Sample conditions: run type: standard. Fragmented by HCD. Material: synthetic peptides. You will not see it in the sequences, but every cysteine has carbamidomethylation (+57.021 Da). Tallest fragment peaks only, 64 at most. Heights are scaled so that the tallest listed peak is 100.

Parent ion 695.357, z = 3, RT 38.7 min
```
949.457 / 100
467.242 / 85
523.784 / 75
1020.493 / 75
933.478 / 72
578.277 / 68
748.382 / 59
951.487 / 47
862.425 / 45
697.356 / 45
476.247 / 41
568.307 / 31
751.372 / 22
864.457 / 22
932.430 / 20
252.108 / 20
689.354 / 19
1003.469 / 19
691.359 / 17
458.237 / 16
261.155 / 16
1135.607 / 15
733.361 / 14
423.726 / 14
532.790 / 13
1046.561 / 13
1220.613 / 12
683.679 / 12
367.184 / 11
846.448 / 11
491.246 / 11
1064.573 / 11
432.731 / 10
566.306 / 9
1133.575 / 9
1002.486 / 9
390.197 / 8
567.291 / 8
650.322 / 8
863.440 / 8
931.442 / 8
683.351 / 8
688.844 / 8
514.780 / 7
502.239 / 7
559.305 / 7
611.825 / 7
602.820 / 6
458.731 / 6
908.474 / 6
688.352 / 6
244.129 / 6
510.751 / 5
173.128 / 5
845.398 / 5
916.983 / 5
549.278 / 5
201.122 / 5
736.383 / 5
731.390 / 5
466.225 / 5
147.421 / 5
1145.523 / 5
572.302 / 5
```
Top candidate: NHPSLTTLSLASNGISTEGGK
Posterior probability: 0.99
Close rivals: -
Modifications: none
Molecular formula: C87H146N26O33
Theoretical neutral mass: 2083.0546 Da
Matched intensity: 93%
Precursor neutral mass: 2083.049 Da
Residues whose order the peaks leave open: N1-H2, P3-L5, G19-K21
Marked peaks:
```
949.457 / 100 "y10"
467.242 / 85 "b9-H2O²⁺"
523.784 / 75 "b10-H2O²⁺"
1020.493 / 75 "y11"
933.478 / 72 "b9-H2O"
578.277 / 68 "y6"
748.382 / 59 "y8"
951.487 / 47 "b9"
862.425 / 45 "y9"
697.356 / 45 "b14²⁺"
476.247 / 41 "b9²⁺"
568.307 / 31 "b11²⁺"
751.372 / 22 "b7"
864.457 / 22 "b8"
932.430 / 20 "y10-NH3"
252.108 / 20 "b2"
689.354 / 19 "precursor-H2O³⁺"
1003.469 / 19 "y11-NH3"
691.359 / 17 "y7"
458.237 / 16 "?"
261.155 / 16 "y3"
1135.607 / 15 "b11"
733.361 / 14 "b7-H2O"
423.726 / 14 "b8-H2O²⁺"
532.790 / 13 "b10²⁺"
1046.561 / 13 "b10-H2O"
1220.613 / 12 "y13"
683.679 / 12 "?"
367.184 / 11 "b7-H2O²⁺"
846.448 / 11 "b8-H2O"
491.246 / 11 "y5"
1064.573 / 11 "b10"
432.731 / 10 "b8²⁺"
566.306 / 9 "?"
1133.575 / 9 "y12"
1002.486 / 9 "y11-H2O"
390.197 / 8 "y4"
567.291 / 8 "y12²⁺"
650.322 / 8 "b6"
863.440 / 8 "?"
931.442 / 8 "y10-H2O"
683.351 / 8 "?"
688.844 / 8 "b14-NH3²⁺"
514.780 / 7 "?"
502.239 / 7 "y11-NH3²⁺"
559.305 / 7 "b11-H2O²⁺"
611.825 / 7 "b12²⁺"
602.820 / 6 "b12-H2O²⁺"
458.731 / 6 "?"
908.474 / 6 "y19-NH3²⁺"
688.352 / 6 "b14-H2O²⁺"
244.129 / 6 "y3-NH3"
510.751 / 5 "y11²⁺"
173.128 / 5 "int(SL-CO)"
845.398 / 5 "y9-NH3"
916.983 / 5 "y19²⁺"
549.278 / 5 "b5"
201.122 / 5 "int(SL)"
736.383 / 5 "?"
731.390 / 5 "?"
466.225 / 5 "y10-H2O²⁺"
147.421 / 5 "?"
1145.523 / 5 "?"
572.302 / 5 "?"
```